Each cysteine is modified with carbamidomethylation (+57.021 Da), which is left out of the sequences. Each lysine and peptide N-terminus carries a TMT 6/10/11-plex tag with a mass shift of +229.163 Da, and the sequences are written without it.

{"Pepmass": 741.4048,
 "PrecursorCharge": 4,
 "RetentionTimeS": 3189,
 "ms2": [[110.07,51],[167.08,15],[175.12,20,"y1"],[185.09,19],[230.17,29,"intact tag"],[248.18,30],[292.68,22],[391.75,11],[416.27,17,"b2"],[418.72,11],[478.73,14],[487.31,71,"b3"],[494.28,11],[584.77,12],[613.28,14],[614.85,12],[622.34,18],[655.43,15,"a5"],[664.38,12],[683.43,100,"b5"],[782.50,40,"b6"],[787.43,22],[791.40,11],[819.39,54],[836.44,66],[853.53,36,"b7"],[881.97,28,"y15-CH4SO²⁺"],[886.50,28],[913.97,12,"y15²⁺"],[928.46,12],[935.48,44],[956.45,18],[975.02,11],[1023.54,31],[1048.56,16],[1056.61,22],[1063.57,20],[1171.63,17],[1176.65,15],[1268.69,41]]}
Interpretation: SVAPVVAPSVGTNYVASTKGEAPM(+15.99)R - 90%
Chemical formula: C124[13C]8H218N32[15N]2O40S
Calculated monoisotopic mass: 2961.5999 Da
Bond coverage: 7 of 24
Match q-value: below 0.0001
Protein: Phycobilisome rod linker polypeptide (Synpcc7942_1050, Q31PD9)
Protein positions: 198-222
Measured neutral mass: 2961.590 Da
Residues the ladder does not order: S1-V2, P4-V5, P8-V10, G11-M24
Likely also present: EETTEHPDGIVLEELQR (3+, m/z 742.05): y6 787.43, b5 819.39, y7 886.50, b6 956.45, y9 1056.61, y10 1171.63, y11 1268.69

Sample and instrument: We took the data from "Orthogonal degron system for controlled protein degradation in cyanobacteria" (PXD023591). The sample was taken from Synechococcus elongatus PCC 7942 = FACHB-805. The study installs and optimizes an orthogonal degron system for inducible, controlled protein degradation in the cyanobacterium Synechococcus elongatus PCC 7942. Proteome-wide effects were assessed by TMT-labelled quantitative proteomics comparing uninduced cultures with cultures induced for 2 h and 4 h, three replicates each, all multiplexed in one run. Recorded for this sample: strain: PCC 7942; method: TMT labelling, nanoLC-MS/MS Q Exactive HF-X, HCD DDA; mixed conditions: uninduced, 2 h induced, 4 h induced degron system (3 replicates each). The peptides come from proteins digested with trypsin.